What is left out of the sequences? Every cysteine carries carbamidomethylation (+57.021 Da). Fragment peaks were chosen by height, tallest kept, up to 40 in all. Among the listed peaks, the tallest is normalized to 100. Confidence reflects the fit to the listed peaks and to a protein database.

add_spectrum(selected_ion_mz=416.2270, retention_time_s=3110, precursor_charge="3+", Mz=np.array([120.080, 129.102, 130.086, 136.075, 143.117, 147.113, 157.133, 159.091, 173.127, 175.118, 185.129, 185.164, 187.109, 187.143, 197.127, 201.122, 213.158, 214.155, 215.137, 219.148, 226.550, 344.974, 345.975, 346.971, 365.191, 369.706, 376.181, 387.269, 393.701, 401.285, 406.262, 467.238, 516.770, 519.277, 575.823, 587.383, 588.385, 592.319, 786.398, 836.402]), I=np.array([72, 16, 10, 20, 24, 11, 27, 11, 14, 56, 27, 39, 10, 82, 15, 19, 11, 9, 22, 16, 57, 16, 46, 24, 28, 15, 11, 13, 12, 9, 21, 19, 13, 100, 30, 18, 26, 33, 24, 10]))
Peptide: TLVFGHGFNVR, 99%
Elemental formula: C58H87N17O14 | Precursor error: -2.1 ppm | Share of listed intensity explained: 36% | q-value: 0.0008 | Observed mass: 1245.659 Da | Order taken from the database: T1-L2, G7-V10
Peak labels:
mz,ion
120.080,F immonium
175.118,y1
187.143,a2
197.127,b2-H2O
215.137,b2
365.191,y6++
393.701,y7++
467.238,y8++
516.770,y9++
592.319,y5
786.398,y7

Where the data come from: The sample: material: tomb wall material. Protein cleavage by trypsin. Tandem mass spectra were obtained on Orbitrap Exploris 480.